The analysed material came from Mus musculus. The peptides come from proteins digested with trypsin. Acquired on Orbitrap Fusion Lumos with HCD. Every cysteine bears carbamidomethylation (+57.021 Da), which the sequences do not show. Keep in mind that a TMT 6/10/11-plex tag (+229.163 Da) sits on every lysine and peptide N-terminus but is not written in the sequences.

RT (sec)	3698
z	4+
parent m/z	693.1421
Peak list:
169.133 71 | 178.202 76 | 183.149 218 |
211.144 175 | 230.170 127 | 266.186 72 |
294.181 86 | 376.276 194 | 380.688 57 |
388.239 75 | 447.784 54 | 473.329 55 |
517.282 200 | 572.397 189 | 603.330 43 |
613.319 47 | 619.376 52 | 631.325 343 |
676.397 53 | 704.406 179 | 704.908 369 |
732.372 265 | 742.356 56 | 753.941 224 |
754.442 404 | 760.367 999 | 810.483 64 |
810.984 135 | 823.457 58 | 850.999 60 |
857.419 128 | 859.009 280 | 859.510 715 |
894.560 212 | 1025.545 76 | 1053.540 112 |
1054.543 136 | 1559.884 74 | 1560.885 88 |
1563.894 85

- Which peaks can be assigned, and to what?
  - internal PL-CO, 183.149
- internal PL, 211.144
- tag ion, 230.170
- internal PPV, 294.181
- y(1), 376.276
- b(2), 388.239
- y(6)²⁺, 447.784
- b(3), 517.282
- y(3), 572.397
- a(4), 603.330
- b(4)-H2O, 613.319
- b(4), 631.325
- y(10)²⁺, 704.406
- a(5), 732.372
- b(5)-H2O, 742.356
- y(11)²⁺, 753.941
- y(11)²⁺ isotope, 754.442
- b(5), 760.367
- y(12)²⁺, 810.483
- b(6), 857.419
- y(13)²⁺, 859.009
- y(6), 894.560
- a(8), 1025.545
- b(8), 1053.540
- b(8) isotope, 1054.543

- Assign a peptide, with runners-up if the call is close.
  {"SAENEPPVPLVGNWRPPQPVK": 0.99}